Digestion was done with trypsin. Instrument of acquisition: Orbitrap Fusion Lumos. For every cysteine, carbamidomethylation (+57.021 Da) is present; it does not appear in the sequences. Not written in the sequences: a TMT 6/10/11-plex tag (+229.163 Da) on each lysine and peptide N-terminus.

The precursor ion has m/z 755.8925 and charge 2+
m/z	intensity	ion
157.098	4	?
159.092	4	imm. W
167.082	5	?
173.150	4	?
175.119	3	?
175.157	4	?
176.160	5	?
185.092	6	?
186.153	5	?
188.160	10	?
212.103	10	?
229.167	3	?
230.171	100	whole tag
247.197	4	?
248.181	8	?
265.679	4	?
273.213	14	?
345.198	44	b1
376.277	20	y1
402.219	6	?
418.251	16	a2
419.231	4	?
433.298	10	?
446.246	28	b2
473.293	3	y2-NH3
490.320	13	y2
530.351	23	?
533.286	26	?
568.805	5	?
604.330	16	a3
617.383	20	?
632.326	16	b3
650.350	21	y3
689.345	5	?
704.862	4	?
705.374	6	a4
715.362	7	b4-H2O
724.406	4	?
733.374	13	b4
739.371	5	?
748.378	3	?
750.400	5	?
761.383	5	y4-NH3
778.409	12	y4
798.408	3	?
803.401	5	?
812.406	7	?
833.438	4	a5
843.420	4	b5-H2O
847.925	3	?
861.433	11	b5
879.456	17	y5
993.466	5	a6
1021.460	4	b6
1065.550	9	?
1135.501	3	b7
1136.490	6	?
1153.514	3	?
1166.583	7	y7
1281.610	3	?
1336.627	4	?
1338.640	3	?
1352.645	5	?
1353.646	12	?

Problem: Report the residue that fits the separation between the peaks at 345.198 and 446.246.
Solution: The residue matching the gap of 101.048 is threonine (T), residue mass 101.048.

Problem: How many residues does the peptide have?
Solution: It contains 8 residues.

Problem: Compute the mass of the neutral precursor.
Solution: With 1.00728 as the proton mass, (m/z − 1.00728) × 2 = 1509.770 Da.

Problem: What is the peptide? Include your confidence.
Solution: DTWTQCNK
ID confidence: almost certain